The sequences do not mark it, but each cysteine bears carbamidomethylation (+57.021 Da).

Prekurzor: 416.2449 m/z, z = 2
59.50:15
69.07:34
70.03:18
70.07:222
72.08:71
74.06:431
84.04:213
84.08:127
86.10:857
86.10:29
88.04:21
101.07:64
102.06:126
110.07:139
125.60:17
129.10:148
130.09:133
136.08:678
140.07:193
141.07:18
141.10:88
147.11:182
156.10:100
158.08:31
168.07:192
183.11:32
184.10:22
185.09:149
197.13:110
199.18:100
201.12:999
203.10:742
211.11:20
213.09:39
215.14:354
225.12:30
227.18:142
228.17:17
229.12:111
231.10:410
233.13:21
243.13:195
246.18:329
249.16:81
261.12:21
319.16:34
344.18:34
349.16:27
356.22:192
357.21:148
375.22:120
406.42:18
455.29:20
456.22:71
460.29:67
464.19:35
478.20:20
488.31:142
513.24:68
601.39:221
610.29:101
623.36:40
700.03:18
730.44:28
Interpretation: TELLEVK, 0.99
Mods: none
Formula: C37H66N8O13
Theoretical neutral mass: 830.4749 Da
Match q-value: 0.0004
Protein's organism: Helicobacter pylori
Matched peaks: 72.08 is imm. V, 74.06 is a1+, 84.04 is imm. E-H2O, 84.08 is imm. K-NH3, 86.10 is imm. L/I, 102.06 is imm. E, 129.10 is y1-H2O+, 130.09 is y1-NH3+, 147.11 is y1+, 199.18 is int(LL-CO), 201.12 is int(EV-CO), 203.10 is a2+, 211.11 is int(EV-H2O), 213.09 is b2-H2O+, 215.14 is int(EL-CO), 225.12 is int(EL-H2O), 227.18 is int(LL), 229.12 is int(EV), 231.10 is b2+, 243.13 is int(EL), 246.18 is y2+, 344.18 is b3+, 356.22 is int(ELL), 357.21 is y3-H2O+, 375.22 is y3+, 455.29 is int(LLEV), 488.31 is y4+, 601.39 is y5+, 730.44 is y6+

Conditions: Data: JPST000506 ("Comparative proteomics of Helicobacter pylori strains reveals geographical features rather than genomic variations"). The sample: organism: Helicobacter pylori. Protease for the digest: trypsin.